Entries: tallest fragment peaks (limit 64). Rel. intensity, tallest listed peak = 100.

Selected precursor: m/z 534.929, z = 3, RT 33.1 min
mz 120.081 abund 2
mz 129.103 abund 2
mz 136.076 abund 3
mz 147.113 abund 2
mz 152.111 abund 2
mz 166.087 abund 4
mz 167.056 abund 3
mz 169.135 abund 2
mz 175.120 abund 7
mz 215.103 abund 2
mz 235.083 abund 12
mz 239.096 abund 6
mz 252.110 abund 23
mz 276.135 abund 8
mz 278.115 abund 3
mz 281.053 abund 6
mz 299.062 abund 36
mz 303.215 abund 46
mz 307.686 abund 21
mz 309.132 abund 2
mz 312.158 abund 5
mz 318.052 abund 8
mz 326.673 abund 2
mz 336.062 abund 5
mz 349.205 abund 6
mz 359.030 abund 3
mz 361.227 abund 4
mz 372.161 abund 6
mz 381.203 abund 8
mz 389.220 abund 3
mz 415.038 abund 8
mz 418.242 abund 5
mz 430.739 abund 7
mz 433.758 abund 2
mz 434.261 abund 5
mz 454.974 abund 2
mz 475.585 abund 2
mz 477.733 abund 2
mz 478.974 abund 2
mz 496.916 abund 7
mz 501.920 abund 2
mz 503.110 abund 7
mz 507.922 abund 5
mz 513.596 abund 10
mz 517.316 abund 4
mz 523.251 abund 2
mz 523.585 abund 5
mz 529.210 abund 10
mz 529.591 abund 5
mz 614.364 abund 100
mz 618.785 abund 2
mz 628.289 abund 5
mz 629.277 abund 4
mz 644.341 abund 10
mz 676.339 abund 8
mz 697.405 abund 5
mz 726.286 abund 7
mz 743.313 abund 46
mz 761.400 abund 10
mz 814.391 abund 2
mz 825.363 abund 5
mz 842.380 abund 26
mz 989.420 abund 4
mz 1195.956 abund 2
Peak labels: 175.120 y1; 303.215 y2; 152.111 y2 2+; 418.242 y3; 517.316 y4; 614.364 y5; 307.686 y5 2+; 761.400 y6; 381.203 y6 2+; 430.739 y7 2+; 676.339 y12 2+; 496.916 y13 3+; 252.110 b2; 309.132 b3; 628.289 b6; 743.313 b7; 372.161 b7 2+; 842.380 b8; 989.420 b9; 697.405 y6-CH4SO; 349.205 y6-CH4SO 2+; 644.341 y12-CH4SO 2+; 235.083 b2-NH3; 726.286 b7-NH3; 825.363 b8-NH3; 814.391 a8; 513.596 parent-CH4SO 3+; 215.103 VD internal; 278.115 GGY internal; 312.158 PVD internal; 136.076 imm Y
Putative peptide: NHGGYVDVM[Oxidation]PVDKR, probability 99%
Modified residues: oxidation on M9 | Calculated mass: 1601.7620 Da | Intensity explained: 71% | Cleavages seen: 11 of 13 | Protein match: Cysteine-rich secretory protein LCCL domain-containing 1 (CRISPLD1, Q9H336) | Protein's organism: Homo sapiens | Precursor neutral mass: 1601.765 Da

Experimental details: Sample species: Homo sapiens. The digestion used trypsin. Fragment ions were generated by HCD.